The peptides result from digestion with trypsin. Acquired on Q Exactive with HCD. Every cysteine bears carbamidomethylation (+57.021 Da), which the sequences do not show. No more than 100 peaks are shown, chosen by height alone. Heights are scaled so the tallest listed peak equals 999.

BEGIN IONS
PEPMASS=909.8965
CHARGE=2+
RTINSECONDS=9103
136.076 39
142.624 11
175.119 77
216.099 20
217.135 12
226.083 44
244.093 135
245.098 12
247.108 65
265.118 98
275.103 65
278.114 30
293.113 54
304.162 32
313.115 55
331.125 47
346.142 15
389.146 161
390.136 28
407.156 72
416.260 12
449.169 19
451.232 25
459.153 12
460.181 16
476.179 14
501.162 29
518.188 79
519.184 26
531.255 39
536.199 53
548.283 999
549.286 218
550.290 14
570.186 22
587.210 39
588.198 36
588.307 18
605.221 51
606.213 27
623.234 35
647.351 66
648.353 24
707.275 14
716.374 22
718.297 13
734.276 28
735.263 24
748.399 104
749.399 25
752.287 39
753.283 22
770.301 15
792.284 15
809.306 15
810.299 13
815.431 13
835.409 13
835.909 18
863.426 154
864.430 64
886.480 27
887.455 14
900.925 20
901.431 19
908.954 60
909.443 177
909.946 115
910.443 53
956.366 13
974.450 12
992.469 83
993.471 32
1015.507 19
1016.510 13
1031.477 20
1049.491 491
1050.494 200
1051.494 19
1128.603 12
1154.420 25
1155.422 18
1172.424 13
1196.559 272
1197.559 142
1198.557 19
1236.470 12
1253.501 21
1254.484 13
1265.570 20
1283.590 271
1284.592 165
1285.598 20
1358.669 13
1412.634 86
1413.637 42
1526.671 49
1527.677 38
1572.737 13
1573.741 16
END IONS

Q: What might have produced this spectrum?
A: EYNESFGEDTVPFER
Estimated confidence: very strong, 99%

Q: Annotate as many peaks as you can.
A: Imm-Y at 136.076, y1 at 175.119, int. NE-28 at 216.099, int. NE-18 at 226.083, int. NE at 244.093, int. NE M+1 at 245.098, a2 at 265.118, b2-18 at 275.103, int. YN at 278.114, b2 at 293.113, y2 at 304.162, int. NES-18 at 313.115, int. NES at 331.125, b3-18 at 389.146, b3 at 407.156, int. FGED at 449.169, y3 at 451.232, b4-18 at 518.188, y4-17 at 531.255, b4 at 536.199, y4 at 548.283, y4 M+1 at 549.286, y4 M+2 at 550.290, b5-18 at 605.221, b5 at 623.234, y5 at 647.351, y5 M+1 at 648.353, y6 at 748.399, y6 M+1 at 749.399, b6-18 at 752.287, b6 at 770.301, b7-18 at 809.306, b7-17 at 810.299, y7 at 863.426, y7 M+1 at 864.430, b8 at 956.366, y8-18 at 974.450, y8 at 992.469, y8 M+1 at 993.471, y9-18 at 1031.477, y9 at 1049.491, y9 M+1 at 1050.494, y9 M+2 at 1051.494, b10-18 at 1154.420, b10-18 M+1 at 1155.422, y10 at 1196.559, y10 M+1 at 1197.559, y10 M+2 at 1198.557, b11-18 at 1253.501, b11-17 at 1254.484, y11-18 at 1265.570, y11 at 1283.590, y11 M+1 at 1284.592, y11 M+2 at 1285.598, y12 at 1412.634, y12 M+1 at 1413.637, y13 at 1526.671, y13 M+1 at 1527.677

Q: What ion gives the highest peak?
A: Peak m/z 548.283 -> y4: the last 4 residues (PFER), charge 1+.

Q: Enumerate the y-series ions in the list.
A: y1, y2, y3, y4, y5, y6, y7, y8, y9, y10, y11, y12 and y13.